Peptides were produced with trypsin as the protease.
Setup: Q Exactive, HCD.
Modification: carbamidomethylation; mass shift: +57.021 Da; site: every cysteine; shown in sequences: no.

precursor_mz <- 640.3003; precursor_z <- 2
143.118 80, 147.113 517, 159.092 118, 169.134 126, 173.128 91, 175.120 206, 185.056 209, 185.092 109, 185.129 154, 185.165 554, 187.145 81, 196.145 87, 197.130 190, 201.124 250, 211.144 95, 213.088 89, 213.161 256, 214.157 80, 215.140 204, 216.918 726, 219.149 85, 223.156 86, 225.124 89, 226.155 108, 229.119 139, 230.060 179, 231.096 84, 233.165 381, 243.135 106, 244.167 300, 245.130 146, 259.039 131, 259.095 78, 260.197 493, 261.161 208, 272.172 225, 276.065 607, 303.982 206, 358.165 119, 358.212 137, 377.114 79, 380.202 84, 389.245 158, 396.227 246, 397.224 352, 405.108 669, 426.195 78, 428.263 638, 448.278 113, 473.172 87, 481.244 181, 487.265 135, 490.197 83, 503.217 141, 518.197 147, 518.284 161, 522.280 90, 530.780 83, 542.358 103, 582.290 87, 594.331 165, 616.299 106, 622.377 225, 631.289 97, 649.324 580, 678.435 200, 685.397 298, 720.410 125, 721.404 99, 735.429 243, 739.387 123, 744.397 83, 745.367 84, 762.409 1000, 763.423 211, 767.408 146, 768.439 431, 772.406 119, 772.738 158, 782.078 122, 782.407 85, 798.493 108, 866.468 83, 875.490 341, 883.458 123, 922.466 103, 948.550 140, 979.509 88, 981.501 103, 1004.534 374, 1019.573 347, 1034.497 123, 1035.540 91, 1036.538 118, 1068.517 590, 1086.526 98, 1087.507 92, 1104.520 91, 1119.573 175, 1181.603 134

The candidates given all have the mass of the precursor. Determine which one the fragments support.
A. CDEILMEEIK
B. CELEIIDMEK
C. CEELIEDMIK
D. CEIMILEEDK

A, CDEILMEEIK. In terms of matched b and y ions, the counts are 12 for A, 2 for B, 3 for C and 2 for D.

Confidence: 99%
Matched peaks: 762.41 is y6, 405.11 is b3, 276.07 is b2, 649.32 is y5, 147.11 is y1, 260.20 is y2, 1004.53 is y8, 875.49 is y7, 1119.57 is y9, 518.28 is y4, 389.25 is y3, 518.20 is b4, 503.22 is LMEE internal, 358.17 is DEI internal, 631.29 is prec-18^2, 490.20 is a4, 744.40 is y6-18, 377.11 is a3